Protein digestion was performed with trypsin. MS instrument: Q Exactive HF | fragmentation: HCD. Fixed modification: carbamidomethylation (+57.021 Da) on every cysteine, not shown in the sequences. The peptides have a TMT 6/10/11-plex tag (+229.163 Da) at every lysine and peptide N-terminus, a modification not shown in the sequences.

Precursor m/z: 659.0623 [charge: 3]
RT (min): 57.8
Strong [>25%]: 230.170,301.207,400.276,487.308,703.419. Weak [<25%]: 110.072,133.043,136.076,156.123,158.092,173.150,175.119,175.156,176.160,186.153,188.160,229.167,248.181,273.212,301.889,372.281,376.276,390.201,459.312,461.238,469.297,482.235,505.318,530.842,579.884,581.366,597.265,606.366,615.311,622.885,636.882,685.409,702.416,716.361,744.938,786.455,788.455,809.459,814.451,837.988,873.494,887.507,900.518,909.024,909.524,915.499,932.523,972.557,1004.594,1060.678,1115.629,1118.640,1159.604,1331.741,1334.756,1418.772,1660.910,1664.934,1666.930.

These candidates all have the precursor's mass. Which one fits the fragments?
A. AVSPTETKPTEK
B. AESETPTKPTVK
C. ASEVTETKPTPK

Which one? A, AVSPTETKPTEK.

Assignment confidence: 99%
Ions assigned:
mz,ion
230.170,whole tag
273.212,a1
301.207,b1
372.281,a2
376.276,y1
400.276,b2
459.312,a3
469.297,b3-H2O
487.308,b3
505.318,y2
530.842,y5++
581.366,y6++
606.366,y3
636.882,b8++
685.409,b5
703.419,y4
744.938,y9++
786.455,a6
788.455,y10++
814.451,b6
837.988,y11++
887.507,a7
915.499,b7
1060.678,y5